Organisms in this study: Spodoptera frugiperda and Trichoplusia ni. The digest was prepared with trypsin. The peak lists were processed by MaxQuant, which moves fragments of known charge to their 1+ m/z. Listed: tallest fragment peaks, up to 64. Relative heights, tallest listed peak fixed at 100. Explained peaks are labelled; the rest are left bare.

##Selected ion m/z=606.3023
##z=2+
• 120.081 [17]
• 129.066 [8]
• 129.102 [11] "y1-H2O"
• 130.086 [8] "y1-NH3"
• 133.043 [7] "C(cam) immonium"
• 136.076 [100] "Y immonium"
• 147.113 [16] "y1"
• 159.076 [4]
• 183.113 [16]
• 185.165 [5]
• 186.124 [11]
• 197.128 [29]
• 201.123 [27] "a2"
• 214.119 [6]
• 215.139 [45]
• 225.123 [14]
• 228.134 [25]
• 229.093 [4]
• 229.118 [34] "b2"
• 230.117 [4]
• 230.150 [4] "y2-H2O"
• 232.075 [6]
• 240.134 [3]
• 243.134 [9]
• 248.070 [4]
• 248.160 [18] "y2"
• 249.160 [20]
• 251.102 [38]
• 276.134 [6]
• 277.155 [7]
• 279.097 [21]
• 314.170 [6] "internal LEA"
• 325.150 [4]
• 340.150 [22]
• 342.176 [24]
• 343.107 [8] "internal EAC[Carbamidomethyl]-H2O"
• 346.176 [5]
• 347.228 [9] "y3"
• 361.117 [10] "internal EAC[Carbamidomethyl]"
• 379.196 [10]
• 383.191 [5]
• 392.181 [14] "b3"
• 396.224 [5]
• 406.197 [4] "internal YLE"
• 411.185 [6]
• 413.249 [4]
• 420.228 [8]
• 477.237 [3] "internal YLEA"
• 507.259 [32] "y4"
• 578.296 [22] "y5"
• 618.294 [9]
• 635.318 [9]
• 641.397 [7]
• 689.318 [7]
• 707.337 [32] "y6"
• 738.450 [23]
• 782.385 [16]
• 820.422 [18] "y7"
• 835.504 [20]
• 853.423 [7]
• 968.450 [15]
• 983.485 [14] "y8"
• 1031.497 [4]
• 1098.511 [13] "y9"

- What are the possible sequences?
    IDYLEAC[Carbamidomethyl]VTK [99%]